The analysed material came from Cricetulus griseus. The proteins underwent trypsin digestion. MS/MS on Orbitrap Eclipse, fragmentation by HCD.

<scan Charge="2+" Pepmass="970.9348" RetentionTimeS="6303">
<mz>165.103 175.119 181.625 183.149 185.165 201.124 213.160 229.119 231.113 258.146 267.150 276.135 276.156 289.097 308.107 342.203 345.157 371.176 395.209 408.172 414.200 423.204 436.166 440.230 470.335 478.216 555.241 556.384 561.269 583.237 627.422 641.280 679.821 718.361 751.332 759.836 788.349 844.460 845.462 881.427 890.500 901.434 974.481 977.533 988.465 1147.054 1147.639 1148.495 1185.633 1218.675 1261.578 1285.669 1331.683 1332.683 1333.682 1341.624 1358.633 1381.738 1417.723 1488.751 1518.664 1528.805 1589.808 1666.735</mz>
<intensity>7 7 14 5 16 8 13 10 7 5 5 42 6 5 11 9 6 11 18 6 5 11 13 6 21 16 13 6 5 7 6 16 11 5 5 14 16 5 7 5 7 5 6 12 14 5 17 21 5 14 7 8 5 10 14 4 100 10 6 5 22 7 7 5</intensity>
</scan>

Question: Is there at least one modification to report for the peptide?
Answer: Yes, it carries carbamidomethylation on C5 and carbamidomethylation on C8.

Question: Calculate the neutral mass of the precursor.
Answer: 1939.855 Da = 2 × (m/z − 1.00728).

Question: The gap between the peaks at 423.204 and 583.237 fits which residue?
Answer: The separation is 160.033, consistent with cysteine (C) with carbamidomethylation at residue mass 160.031.

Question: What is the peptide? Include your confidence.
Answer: AGFFC[Carbamidomethyl]PIC[Carbamidomethyl]SLFYSDEK (99%)

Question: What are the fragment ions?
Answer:
276.16	y2
478.22	y4
641.28	y5
788.35	y6
901.43	y7
988.47	y8
1148.50	y9
1261.58	y10
1358.63	y11
679.82	y11(2+)
1518.66	y12
759.84	y12(2+)
276.14	b3
423.20	b4
583.24	b5
258.15	y2-18
395.21	a4
555.24	a5
201.12	internal SL
308.11	internal FC[Carbamidomethyl]
371.18	internal C[Carbamidomethyl]PI
718.36	internal PIC[Carbamidomethyl]SLF